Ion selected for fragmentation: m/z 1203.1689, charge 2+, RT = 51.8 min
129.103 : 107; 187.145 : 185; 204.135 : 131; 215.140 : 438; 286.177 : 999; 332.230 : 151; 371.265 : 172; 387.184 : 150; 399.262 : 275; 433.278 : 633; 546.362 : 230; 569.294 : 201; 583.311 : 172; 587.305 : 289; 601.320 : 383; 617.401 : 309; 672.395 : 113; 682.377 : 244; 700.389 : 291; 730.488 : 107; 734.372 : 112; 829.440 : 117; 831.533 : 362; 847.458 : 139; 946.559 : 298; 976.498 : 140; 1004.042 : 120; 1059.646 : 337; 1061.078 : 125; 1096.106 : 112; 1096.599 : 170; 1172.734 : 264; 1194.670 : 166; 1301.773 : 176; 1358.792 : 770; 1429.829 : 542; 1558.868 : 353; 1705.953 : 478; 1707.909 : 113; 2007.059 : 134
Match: TLAISDVFEAGEIIDTLAITKGK
Probability: 0.99
Chemical formula: C108H181N25O36
Calculated monoisotopic mass: 2404.3101 Da
Precursor error: +5.5 ppm
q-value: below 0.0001
Protein match: Large ribosomal subunit protein uL3 (rpl3, Q6LX10)
Location: 182-204
Neutral mass: 2404.323 Da
Peak identities: {"y2": 204.14, "y3": 332.23, "y4": 433.28, "y5": 546.36, "y6": 617.40, "y7": 730.49, "y8": 831.53, "y9": 946.56, "y10": 1059.65, "y11": 1172.73, "y12": 1301.77, "y13": 1358.79, "y14": 1429.83, "y15": 1558.87, "y16": 1705.95, "y19": 2007.06, "y19^2+": 1004.04, "y21^2+": 1096.11, "b2": 215.14, "b3": 286.18, "b4": 399.26, "b6": 601.32, "b7": 700.39, "b8": 847.46, "b9": 976.50, "y1-H2O": 129.10, "b6-H2O": 583.31, "b7-H2O": 682.38, "b8-H2O": 829.44, "a2": 187.15, "a4": 371.27, "a7": 672.40, "y21^2+ 13C": 1096.60}

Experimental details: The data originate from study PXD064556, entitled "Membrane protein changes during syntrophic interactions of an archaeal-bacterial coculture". Species listed for the study: Nitratidesulfovibrio vulgaris str. Hildenborough and Methanococcus maripaludis S2. Sample details: treatment: monoculture; material: whole cells; medium: CCMA medium, anaerobic, 37 °C; time: stationary phase. The protein sample was treated with trypsin for digestion. Data were collected with HCD fragmentation on Orbitrap Exploris 480.